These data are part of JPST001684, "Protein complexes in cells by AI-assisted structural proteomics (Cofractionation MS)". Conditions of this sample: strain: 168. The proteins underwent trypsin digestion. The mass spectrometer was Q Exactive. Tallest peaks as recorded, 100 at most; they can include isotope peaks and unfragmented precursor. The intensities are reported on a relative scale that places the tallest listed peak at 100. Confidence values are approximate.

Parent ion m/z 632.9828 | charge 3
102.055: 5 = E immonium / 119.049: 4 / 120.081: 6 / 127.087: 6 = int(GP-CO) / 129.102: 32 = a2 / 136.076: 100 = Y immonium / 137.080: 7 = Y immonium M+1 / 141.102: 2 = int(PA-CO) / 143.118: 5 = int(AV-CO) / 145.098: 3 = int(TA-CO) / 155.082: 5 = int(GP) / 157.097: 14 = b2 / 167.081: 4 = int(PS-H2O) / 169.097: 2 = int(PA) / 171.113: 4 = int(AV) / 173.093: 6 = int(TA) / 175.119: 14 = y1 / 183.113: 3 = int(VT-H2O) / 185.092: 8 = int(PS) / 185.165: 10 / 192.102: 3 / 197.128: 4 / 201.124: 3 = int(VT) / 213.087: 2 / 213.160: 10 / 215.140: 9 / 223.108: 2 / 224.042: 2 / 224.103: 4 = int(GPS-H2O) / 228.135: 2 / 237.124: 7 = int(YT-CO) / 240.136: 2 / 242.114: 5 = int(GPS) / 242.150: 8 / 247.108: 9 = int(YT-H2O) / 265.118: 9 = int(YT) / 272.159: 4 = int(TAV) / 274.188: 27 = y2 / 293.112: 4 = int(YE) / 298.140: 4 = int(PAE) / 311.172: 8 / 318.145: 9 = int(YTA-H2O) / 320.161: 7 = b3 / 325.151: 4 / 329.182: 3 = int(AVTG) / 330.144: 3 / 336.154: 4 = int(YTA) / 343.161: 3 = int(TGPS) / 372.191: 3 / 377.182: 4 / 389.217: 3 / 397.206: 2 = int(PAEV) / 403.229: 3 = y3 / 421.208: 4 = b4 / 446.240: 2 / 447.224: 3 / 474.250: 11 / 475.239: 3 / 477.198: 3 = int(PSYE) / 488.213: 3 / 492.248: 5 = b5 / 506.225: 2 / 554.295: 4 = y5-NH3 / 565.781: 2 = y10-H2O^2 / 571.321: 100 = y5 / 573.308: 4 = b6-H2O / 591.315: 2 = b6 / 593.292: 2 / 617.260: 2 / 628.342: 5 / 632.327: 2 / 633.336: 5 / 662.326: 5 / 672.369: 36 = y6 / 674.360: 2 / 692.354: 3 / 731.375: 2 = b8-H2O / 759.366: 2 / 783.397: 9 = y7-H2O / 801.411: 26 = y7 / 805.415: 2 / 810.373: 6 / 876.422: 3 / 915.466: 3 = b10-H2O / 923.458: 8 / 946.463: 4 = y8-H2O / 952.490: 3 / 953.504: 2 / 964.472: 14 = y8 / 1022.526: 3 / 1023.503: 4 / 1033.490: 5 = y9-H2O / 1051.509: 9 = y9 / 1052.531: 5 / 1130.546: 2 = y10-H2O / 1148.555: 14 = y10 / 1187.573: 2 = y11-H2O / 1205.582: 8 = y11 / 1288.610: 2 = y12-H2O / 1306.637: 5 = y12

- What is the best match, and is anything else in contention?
    GVYTAVTGPSYETPAEVR | 0.99

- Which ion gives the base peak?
  m/z 136.076 is labelled Y immonium, which refers to the immonium ion of tyrosine.

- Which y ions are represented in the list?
  y1, y2, y3, y5, y6, y7, y8, y9, y10, y11 and y12.